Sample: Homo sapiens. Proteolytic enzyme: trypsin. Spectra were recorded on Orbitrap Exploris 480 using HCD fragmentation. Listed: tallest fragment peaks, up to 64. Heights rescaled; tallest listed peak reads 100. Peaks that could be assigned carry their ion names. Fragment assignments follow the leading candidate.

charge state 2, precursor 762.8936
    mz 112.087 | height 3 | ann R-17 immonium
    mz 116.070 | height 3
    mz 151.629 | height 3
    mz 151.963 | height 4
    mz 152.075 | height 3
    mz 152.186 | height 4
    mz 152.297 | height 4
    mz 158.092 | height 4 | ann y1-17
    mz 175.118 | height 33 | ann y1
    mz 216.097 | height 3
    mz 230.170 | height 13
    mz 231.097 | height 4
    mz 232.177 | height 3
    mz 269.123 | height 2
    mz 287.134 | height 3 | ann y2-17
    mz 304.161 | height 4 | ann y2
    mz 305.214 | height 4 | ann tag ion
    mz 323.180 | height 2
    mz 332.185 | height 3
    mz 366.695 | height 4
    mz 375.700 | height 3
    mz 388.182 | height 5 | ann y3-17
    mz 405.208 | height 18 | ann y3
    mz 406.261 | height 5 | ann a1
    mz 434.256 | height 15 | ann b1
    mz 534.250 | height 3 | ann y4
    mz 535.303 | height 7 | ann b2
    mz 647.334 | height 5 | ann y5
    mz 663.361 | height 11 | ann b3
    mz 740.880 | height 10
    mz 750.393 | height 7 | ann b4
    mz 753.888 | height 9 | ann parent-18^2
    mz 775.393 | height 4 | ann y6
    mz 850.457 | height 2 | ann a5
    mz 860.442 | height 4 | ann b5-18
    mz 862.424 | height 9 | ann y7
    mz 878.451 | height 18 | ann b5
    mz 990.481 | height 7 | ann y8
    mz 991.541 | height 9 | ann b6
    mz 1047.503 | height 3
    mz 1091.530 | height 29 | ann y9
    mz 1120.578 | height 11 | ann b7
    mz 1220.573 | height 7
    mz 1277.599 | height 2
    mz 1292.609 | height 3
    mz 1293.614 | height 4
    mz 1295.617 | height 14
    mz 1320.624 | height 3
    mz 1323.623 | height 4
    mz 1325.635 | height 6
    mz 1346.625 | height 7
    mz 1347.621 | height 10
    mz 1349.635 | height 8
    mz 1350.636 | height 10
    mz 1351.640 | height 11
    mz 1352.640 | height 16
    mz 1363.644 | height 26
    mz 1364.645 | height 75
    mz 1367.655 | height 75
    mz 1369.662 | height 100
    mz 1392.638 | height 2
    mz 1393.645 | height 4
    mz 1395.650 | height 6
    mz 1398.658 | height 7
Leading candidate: [TMTpro]-ETQSQLETER - 0.99
Modified residues: a TMTpro tag on the N-terminus | Calculated mass: 1523.7752 Da | Mass error: -1.7 ppm | Explained intensity: 33% | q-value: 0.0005 | Protein's organism: Homo sapiens | Measured neutral mass: 1523.773 Da | Order not shown by the fragments: none